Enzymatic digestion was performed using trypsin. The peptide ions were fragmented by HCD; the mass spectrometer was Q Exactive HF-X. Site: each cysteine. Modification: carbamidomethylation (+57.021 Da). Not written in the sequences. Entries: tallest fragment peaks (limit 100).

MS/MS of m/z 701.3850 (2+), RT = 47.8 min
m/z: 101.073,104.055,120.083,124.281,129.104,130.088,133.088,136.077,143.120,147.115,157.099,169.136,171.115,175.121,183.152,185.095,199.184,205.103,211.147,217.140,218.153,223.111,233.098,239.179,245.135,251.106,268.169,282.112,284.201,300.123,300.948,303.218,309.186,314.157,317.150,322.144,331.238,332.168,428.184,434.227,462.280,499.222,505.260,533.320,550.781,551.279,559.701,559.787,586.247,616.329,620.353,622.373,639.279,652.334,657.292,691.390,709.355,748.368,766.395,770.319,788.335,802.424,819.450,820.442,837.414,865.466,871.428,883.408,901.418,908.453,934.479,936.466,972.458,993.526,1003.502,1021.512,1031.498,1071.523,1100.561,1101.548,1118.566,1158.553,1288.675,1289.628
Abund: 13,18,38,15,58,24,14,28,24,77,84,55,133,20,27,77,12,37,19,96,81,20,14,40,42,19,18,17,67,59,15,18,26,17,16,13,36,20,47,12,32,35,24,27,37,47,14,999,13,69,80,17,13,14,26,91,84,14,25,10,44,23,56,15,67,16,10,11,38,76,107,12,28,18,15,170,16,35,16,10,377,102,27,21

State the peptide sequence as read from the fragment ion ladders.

The precursor ion at m/z 701.3850 carries charge 2+, so its neutral mass is 1400.755 Da.

Here is the y series, read from the C-terminus and starting from water plus a proton (19.018):
y1 147.115: +128.097 = K
y2 218.153: +71.038 = A
y3 331.238: +113.085 = L/I
y4 462.280: +131.042 = M
y5 533.320: +71.040 = A
y6 620.353: +87.033 = S
y7 691.390: +71.037 = A
y8 819.450: +128.060 = Q
y9 934.479: +115.029 = D
y10 1021.512: +87.033 = S
y11 1118.566: +97.054 = P
y13 1288.675: +170.109 = a gap that could be A + V, or G + L/I
Final y -> MH+: 113.09 = L/I

In the b series, reading runs from the N-terminus and begins at a proton (1.007):
b2 171.115: +170.108 = a gap that could be A + V, or G + L/I
b3 284.201: +113.086 = L/I
b ion 1071.523: +787.322 = unidentified residues
Remainder from the last b ion to MH+ minus water: 312.23 = unidentified residues

b 171.115 plus y 1288.675 differs from the neutral mass plus two protons by 57.02 = G

Record: peptide IGLPSDQASAMLAK, matched; mass 1400.733 Da, calculated. Caveat: nothing in these steps tells L from I.

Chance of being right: 0.99
Assigned peaks: 101.073 = imm. Q | 104.055 = imm. M | 129.104 = y1-H2O | 130.088 = y1-NH3 | 143.120 = a2 | 147.115 = y1 | 157.099 = int(PS-CO) | 171.115 = b2 | 183.152 = int(LP-CO) | 185.095 = int(PS) | 211.147 = int(LP) | 218.153 = y2 | 268.169 = int(GLP) | 282.112 = int(PSD-H2O) | 284.201 = b3 | 300.123 = int(PSD) | 331.238 = y3 | 428.184 = int(PSDQ) | 462.280 = y4 | 499.222 = int(PSDQA) | 533.320 = y5 | 550.781 = y11-H2O 2+ | 551.279 = y11-NH3 2+ | 559.787 = y11 2+ | 616.329 = y12 2+ | 620.353 = y6 | 691.390 = y7 | 802.424 = y8-NH3 | 819.450 = y8 | 934.479 = y9 | 1003.502 = y10-H2O | 1021.512 = y10 | 1071.523 = b11 | 1100.561 = y11-H2O | 1101.548 = y11-NH3 | 1118.566 = y11 | 1288.675 = y13
Looks chimeric with: IMSYAQGFAQMR (2+, m/z 701.84): 175.121 = y1 | 245.135 = b2 | 332.168 = b3 | 434.227 = y3 | 505.260 = y4 | 652.334 = y5 | 709.355 = y6 | 837.414 = y7 | 908.453 = y8 | 1158.553 = y10